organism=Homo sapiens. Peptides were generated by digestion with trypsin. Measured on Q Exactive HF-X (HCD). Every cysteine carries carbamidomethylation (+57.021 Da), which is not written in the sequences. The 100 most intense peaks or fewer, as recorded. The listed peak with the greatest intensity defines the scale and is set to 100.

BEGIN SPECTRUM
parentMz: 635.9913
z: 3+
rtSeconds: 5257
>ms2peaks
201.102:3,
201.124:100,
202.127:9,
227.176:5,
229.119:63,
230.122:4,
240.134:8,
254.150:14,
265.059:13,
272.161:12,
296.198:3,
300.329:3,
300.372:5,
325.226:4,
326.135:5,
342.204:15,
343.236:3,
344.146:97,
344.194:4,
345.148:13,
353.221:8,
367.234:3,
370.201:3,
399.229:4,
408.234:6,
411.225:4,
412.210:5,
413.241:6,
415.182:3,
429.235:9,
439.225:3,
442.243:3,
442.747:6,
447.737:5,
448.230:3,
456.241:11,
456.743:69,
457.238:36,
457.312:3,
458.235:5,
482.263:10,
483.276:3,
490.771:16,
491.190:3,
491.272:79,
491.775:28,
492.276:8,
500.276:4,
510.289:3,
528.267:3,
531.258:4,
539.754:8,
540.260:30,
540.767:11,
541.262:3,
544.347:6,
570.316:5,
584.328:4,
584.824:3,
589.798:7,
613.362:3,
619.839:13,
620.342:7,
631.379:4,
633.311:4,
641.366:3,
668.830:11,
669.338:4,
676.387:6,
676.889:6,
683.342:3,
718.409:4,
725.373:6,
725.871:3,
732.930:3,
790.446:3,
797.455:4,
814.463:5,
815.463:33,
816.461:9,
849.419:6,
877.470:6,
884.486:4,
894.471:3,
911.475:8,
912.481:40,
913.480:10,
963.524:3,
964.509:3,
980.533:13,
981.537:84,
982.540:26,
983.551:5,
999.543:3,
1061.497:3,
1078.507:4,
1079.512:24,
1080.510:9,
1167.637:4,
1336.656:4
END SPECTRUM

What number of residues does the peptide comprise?
18 residues.

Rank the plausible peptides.
DLDLLASVPS(+79.97)PSSSGSR(+6.02)K(+4.03)
Probability: 0.99

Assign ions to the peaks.
457.312 → y4
544.347 → y5 +S
631.379 → y6 +S
718.409 → y7 +S
815.463 → y8 +P
408.234 → y8++
1079.512 → y10 +PS(+79.97)
540.260 → y10++
589.798 → y11++ +V
633.311 → y12++ +S
1336.656 → y13 +A
668.830 → y13++
725.373 → y14++ +L
229.119 → b2 +DL
344.146 → b3 +D
570.316 → b5 +LL
613.362 → y6-H2O
797.455 → y8-H2O
399.229 → y8-H2O++
884.486 → y9-H3PO4
442.747 → y9-H3PO4++
981.537 → y10-H3PO4
1061.497 → y10-H2O
491.272 → y10-H3PO4++
531.258 → y10-H2O++
1167.637 → y12-H3PO4
584.328 → y12-H3PO4++
619.839 → y13-H3PO4++
676.387 → y14-H3PO4++
732.930 → y15-H3PO4++
790.446 → y16-H3PO4++
326.135 → b3-H2O
439.225 → b4-H2O
201.124 → a2
227.176 → internal LL
254.150 → internal LAS-H2O
265.059 → internal PS(+79.97)
272.161 → internal LAS
342.204 → internal LDL
413.241 → internal DLLA
202.127 → a2 13C
230.122 → b2 13C
345.148 → b3 13C
491.775 → y10-H3PO4++ 13C
492.276 → y10-H3PO4++ 13C2
584.824 → y12-H3PO4++ 13C
620.342 → y13-H3PO4++ 13C
669.338 → y13++ 13C
676.889 → y14-H3PO4++ 13C
725.871 → y14++ 13C
816.461 → y8 13C
982.540 → y10-H3PO4 13C
983.551 → y10-H3PO4 13C2
1080.510 → y10 13C

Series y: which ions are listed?
y4, y5, y6, y7, y8, y10, y11, y12, y13 and y14.

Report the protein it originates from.
Stromal membrane-associated protein 2 (SMAP2, Q8WU79), residues 210 to 227.